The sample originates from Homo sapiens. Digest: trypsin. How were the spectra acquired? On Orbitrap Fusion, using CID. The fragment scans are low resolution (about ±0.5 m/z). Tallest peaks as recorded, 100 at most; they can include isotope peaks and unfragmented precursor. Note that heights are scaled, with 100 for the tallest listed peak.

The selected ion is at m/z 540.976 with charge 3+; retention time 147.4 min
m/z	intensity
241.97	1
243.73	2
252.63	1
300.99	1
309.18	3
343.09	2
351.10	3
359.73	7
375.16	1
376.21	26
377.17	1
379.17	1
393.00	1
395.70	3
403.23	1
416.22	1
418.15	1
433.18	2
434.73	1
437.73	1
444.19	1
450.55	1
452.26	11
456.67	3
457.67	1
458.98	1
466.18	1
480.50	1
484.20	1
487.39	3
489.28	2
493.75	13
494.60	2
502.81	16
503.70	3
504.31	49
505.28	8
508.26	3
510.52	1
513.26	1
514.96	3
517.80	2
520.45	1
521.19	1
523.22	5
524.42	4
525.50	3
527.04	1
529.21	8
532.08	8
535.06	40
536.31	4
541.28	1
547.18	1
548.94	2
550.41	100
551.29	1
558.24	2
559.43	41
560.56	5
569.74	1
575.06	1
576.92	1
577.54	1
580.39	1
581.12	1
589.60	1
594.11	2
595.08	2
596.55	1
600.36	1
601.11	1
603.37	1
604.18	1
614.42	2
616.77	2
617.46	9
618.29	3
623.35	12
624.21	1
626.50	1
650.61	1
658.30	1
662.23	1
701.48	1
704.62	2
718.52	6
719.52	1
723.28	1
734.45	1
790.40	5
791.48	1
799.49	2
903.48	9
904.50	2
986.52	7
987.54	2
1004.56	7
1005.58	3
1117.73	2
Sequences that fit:
1) (tmt)-DAMGWLTLQK(tmt) (prob. 99%)
Modified residues: a TMT 6/10/11-plex tag on the N-terminus and a TMT 6/10/11-plex tag on K10 | Calculated monoisotopic mass: 1619.9111 Da | Backbone bonds with an ion: 5 of 9 | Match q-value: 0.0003 | From protein: Nesprin-2 (SYNE2, Q8WXH0) | Residues the ladder does not order: D1-W5
Explained peaks:
* 376.21 = y1
* 504.31 = y2
* 617.46 = y3
* 718.52 = y4
* 359.73 = y4 2+
* 790.40 = b5
* 395.70 = b5 2+
* 903.48 = b6
* 452.26 = b6 2+
* 1004.56 = b7
* 502.81 = b7 2+
* 559.43 = b8 2+
* 623.35 = b9 2+
* 487.39 = y2-NH3
* 986.52 = b7-H2O
* 493.75 = b7-H2O 2+
* 550.41 = b8-H2O 2+
* 614.42 = b9-H2O 2+
* 529.21 = b3-H2O or y7-H2O 2+
* 535.06 = precursor-H2O 3+
* 377.17 = y1 isotope
* 505.28 = y2 isotope
* 618.29 = y3 isotope
* 719.52 = y4 isotope
* 791.48 = b5 isotope
* 904.50 = b6 isotope
* 987.54 = b7-H2O isotope
* 1005.58 = b7 isotope